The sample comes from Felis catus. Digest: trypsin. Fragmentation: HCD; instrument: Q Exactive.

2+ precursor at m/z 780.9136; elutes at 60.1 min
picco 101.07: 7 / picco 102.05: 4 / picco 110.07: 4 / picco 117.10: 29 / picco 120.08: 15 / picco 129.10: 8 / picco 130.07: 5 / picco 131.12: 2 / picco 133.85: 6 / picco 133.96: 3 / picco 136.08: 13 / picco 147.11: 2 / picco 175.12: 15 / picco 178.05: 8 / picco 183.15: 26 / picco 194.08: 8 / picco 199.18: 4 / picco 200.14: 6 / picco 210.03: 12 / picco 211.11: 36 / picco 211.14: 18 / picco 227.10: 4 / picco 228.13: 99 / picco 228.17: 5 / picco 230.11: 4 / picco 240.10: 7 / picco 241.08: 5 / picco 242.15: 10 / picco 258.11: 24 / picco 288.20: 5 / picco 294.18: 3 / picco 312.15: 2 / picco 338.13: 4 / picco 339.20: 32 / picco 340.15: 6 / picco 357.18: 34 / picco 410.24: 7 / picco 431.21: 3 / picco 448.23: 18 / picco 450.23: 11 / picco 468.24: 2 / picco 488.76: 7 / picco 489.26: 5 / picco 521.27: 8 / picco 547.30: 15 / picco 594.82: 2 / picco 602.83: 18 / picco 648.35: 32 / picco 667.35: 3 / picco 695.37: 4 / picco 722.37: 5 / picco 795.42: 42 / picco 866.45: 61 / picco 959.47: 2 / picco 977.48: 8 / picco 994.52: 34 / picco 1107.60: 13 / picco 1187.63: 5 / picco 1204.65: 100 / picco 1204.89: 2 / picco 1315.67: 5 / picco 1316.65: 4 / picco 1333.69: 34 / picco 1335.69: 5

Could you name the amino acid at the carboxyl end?
That is arginine (R).

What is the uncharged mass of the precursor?
1559.813 Da = 2 × (m/z − 1.00728).

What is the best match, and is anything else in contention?
VQEPLQAFTVC[Carbamidomethyl]LR
Confidence: 0.99
Next best: none in contention

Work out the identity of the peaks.
101.07 = Q immonium; 102.05 = E immonium; 120.08 = F immonium; 175.12 = y1; 183.15 = internal-PL-CO; 200.14 = a2; 211.11 = b2-NH3; 211.14 = internal-PL; 227.10 = internal-EP; 228.13 = b2; 230.11 = internal-QE-CO; 240.10 = internal-QE-H2O; 242.15 = internal-LQ; 258.11 = internal-QE; 288.20 = y2; 339.20 = internal-PLQ; 340.15 = b3-NH3; 357.18 = b3; 410.24 = internal-PLQA; 431.21 = y3-NH3; 448.23 = y3; 488.76 = y8-H2O²⁺; 547.30 = y4; 602.83 = y10²⁺; 648.35 = y5; 667.35 = y11²⁺; 695.37 = b6; 722.37 = y12-H2O²⁺; 795.42 = y6; 866.45 = y7; 977.48 = y8-NH3; 994.52 = y8; 1107.60 = y9; 1187.63 = y10-NH3; 1204.65 = y10; 1333.69 = y11

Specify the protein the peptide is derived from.
Pentraxin family member (CRP, A0ABI7XJI2), residues 45 to 57.

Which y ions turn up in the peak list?
y1, y2, y3, y4, y5, y6, y7, y8, y9, y10 and y11.

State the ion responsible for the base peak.
m/z 1204.65 is labelled y10, which refers to the last 10 residues (PLQAFTVCLR), charge 1+.

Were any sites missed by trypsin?
There are none.